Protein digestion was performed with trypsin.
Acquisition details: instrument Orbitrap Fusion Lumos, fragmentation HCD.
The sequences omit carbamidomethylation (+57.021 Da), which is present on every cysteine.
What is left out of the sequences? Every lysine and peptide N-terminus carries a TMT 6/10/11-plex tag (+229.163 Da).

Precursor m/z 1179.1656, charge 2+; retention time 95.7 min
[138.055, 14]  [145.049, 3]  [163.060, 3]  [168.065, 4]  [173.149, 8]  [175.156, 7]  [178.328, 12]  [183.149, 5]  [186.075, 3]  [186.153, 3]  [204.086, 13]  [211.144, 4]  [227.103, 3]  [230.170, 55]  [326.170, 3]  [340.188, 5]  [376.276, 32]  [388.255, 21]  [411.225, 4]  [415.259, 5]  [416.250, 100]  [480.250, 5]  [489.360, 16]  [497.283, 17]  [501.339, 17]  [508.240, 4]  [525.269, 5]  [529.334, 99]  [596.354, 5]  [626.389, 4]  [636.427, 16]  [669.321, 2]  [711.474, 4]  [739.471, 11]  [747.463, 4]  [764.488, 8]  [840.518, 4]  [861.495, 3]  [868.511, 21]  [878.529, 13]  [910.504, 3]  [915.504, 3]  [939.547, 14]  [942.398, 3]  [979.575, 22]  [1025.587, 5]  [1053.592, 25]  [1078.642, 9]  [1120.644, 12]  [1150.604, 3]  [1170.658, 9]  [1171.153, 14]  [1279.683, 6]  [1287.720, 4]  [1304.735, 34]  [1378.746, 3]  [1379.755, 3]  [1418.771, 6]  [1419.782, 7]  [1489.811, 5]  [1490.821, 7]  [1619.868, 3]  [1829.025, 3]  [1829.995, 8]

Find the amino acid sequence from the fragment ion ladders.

Precursor at m/z 1179.1656 and 2+, hence neutral mass 2356.317 Da.

For the y series, read from the C-terminus and start from water plus a proton (19.018):
y1 376.276: +357.258 = K(+229.16)
y2 489.360: +113.084 = L/I
y3 636.427: +147.067 = F
y4 764.488: +128.061 = Q
y5 878.529: +114.041 = N
y6 979.575: +101.046 = T
y7 1078.642: +99.067 = V
y9 1304.735: +226.093 = a gap consistent with E + P
y10 1418.771: +114.036 = N
y11 1489.811: +71.040 = A
Mass difference, last y ion to MH+: 867.51 = a gap (residues unknown)

Reading from the N-terminal end, the b series starts at a proton (1.007):
b1 416.250: +415.243 = W with the terminal +229.16
b2 529.334: +113.084 = L/I
b3 626.389: +97.055 = P
b4 739.471: +113.082 = L/I
b5 868.511: +129.040 = E
b6 939.547: +71.036 = A
b7 1053.592: +114.045 = N
b9 1279.683: +226.091 = a gap consistent with E + P
b10 1378.746: +99.063 = V

What the steps support is WLPLEAN[gap 226.091]VTNQFLK; they leave the rest open. Mass does not tell L from I, so L stands for either.

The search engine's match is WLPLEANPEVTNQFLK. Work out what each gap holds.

The gap of 226.091 is PE, calculated 226.095.
Whole peptide: calculated 2356.320 Da, measured 2356.317.

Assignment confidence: confident
Interpreted peaks: 183.149: internal LP-CO; 211.144: internal LP; 227.103: internal PE; 230.170: intact tag; 326.170: internal PEV; 340.188: internal PLE; 376.276: y1; 388.255: a1; 411.225: internal PLEA; 416.250: b1; 489.360: y2; 501.339: a2; 525.269: internal PLEAN; 529.334: b2; 626.389: b3; 636.427: y3; 669.321: internal PEVTNQ; 711.474: a4; 739.471: b4; 747.463: y4-NH3; 764.488: y4; 840.518: a5; 861.495: y5-NH3; 868.511: b5; 878.529: y5; 939.547: b6; 979.575: y6; 1053.592: b7; 1078.642: y7; 1170.658: prec-NH3++; 1171.153: prec-NH3++ isotope; 1279.683: b9; 1287.720: y9-NH3; 1304.735: y9; 1378.746: b10; 1379.755: b10 isotope; 1418.771: y10; 1419.782: y10 isotope; 1489.811: y11; 1490.821: y11 isotope